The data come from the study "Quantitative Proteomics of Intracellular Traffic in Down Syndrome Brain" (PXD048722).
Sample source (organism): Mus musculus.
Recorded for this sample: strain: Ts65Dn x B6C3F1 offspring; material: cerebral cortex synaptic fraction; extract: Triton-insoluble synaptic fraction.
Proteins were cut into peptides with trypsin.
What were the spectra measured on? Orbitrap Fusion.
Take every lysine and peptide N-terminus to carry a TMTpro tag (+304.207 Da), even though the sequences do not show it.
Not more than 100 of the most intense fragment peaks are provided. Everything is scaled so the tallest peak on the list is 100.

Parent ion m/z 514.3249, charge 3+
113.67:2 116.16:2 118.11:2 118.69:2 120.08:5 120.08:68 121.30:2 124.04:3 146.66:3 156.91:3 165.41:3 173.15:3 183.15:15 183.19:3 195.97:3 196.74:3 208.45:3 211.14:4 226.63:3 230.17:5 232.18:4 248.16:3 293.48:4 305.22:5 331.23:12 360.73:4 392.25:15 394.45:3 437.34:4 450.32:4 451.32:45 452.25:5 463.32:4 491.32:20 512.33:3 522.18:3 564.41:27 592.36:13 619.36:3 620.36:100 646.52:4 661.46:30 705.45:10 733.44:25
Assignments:
* 451.32 = y1 +K
* 564.41 = y2 +L
* 661.46 = y3 +P
* 331.23 = y3++
* 392.25 = b1 +S
* 491.32 = b2 +V
* 620.36 = b3 +E
* 733.44 = b4 +I
* 463.32 = a2
* 592.36 = a3
* 705.45 = a4
* 183.15 = int(PL-CO)
* 211.14 = int(PL)
* 120.08 = F immonium
* 305.22 = intact tag
Match: SVEIFPLK (99%)
Modifications: only the fixed ones
Molecular formula: C61[13C]14H123N11[15N]4O18
Organism: Mus musculus